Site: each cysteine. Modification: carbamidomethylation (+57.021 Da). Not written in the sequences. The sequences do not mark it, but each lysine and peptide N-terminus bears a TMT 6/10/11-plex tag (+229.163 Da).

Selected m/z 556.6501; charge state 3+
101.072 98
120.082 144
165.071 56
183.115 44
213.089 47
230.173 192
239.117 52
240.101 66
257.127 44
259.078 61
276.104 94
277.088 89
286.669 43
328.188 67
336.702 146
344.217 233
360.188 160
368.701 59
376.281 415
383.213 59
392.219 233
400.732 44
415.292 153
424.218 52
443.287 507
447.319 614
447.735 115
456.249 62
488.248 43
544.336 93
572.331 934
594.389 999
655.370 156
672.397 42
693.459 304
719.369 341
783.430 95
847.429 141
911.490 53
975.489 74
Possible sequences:
1) NVEM[Oxidation]QQVFAK: 99%
PTMs: oxidation on M4
Formula: C68[13C]8H124N16[15N]2O21S
Matched intensity: 81%
Bond coverage: 9 of 9
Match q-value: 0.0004
Neutral mass: 1666.928 Da
Order not shown by the fragments: none
Annotated peaks:
y1	376.281
y2	447.319
y3	594.389
y4	693.459
b1	344.217
b2	443.287
b3	572.331
b4	719.369
b5	847.429
b6	975.489
b4-64	655.370
b5-64	783.430
b6-64	911.490
a2	415.292
a3	544.336
int(QQ)	257.127
int(EM[Oxidation]-18)	259.078
int(M[Oxidation]Q)	276.104
int(EM[Oxidation])	277.088
imm. Q	101.072
imm. F	120.082
tag ion	230.173

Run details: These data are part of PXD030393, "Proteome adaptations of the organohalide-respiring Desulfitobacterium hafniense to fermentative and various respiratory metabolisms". Species: Desulfitobacterium hafniense DCB-2. Sample details: strain: DCB-2; material: cells; extract: OFF-Gel peptide fraction; fraction: 06. Digestion was done with trypsin. The fragmentation method was HCD, and the measurements were made on Orbitrap Fusion Lumos.